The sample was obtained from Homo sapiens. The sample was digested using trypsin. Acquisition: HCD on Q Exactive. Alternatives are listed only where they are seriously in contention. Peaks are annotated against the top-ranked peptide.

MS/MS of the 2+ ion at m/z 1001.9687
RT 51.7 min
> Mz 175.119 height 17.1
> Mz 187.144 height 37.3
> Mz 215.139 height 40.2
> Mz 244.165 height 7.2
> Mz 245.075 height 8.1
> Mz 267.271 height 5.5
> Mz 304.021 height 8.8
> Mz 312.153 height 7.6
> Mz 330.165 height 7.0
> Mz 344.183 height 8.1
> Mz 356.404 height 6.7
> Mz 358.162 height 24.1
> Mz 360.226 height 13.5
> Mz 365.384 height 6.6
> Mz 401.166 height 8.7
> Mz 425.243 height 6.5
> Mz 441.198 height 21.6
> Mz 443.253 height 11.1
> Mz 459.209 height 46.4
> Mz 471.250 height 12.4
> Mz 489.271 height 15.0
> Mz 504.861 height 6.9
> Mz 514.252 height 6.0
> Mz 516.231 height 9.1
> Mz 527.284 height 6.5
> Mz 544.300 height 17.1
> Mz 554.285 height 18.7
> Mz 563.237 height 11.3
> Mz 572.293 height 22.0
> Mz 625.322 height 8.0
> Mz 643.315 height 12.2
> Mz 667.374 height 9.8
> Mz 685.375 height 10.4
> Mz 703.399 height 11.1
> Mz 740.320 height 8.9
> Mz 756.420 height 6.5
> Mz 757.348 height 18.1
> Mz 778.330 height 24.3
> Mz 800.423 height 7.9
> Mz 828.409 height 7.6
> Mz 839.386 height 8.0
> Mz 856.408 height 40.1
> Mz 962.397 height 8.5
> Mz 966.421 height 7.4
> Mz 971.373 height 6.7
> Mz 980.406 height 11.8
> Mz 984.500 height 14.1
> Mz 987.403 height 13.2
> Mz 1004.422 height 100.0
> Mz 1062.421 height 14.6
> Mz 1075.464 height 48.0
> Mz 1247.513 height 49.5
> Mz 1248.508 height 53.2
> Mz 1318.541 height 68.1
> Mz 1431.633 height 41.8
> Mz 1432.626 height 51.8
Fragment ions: 175.119 = y(1), 187.144 = a(2), 215.139 = b(2), 245.075 = int. ED, 344.183 = b(3), 358.162 = int. LED, 441.198 = b(4)-18, 459.209 = b(4), 544.300 = a(5), 554.285 = b(5)-18, 563.237 = y(4), 572.293 = b(5), 667.374 = b(6)-18, 685.375 = b(6), 756.420 = b(7), 778.330 = y(6), 987.403 = y(8)-17, 1004.422 = y(8), 1075.464 = y(9), 1247.513 = y(10), 1248.508 = y(10)+i, 1318.541 = y(11), 1431.633 = y(12), 1432.626 = y(12)+i
Sequence: TLEDILAD(cam)APESQNNC(cam)R
Probability: 0.90
Backbone bonds with an ion: 11 of 16; Protein: Stimulator of interferon genes protein (STING1, Q86WV6); Protein positions: 294-310; Protein's organism: Homo sapiens; Neutral mass: 2001.923 Da; Stretches of unproven order: T1-L2, P10-E11, S12-Q13, N14-C16